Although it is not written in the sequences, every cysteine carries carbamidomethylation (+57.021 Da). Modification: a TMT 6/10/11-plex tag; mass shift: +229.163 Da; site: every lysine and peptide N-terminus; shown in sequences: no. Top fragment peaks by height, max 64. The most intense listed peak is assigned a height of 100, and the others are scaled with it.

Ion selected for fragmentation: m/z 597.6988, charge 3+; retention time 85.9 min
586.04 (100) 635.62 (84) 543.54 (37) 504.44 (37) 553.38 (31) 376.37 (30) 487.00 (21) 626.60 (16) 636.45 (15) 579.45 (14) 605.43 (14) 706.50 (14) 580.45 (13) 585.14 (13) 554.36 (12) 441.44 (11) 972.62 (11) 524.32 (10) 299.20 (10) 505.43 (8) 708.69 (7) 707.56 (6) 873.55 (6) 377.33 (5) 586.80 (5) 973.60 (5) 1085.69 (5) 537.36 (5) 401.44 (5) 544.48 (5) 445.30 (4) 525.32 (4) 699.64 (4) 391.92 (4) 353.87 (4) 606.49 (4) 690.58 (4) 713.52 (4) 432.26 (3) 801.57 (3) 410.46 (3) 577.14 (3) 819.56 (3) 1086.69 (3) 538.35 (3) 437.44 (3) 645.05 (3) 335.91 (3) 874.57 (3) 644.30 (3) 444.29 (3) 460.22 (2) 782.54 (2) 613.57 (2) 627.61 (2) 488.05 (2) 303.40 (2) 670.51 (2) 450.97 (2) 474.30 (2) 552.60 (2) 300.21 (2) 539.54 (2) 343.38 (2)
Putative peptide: ILGSLCVLTTQK - firm
Backbone bonds with an ion: 8 of 11
What each peak is:
635.62 → b10-H2O++
543.54 → b8++
504.44 → y2
376.37 → y1
487.00 → b7++
605.43 → y3
706.50 → y4
585.14 → b9-H2O++
972.62 → b7
505.43 → y2 isotope
707.56 → y4 isotope
873.55 → b6
377.33 → y1 isotope
973.60 → b7 isotope
1085.69 → b8
606.49 → y3 isotope
713.52 → b5
801.57 → y5-H2O
819.56 → y5
1086.69 → b8 isotope
437.44 → b6++
874.57 → b6 isotope
343.38 → b1

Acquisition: The material is from Synechococcus elongatus PCC 7942 = FACHB-805. Sample details: strain: PCC 7942; time: dusk; extract: soluble supernatant fraction. The protein sample was treated with trypsin for digestion. Acquisition details: instrument Orbitrap Fusion Lumos, fragmentation CID. Fragment masses are of low resolution, good to about 0.5 m/z.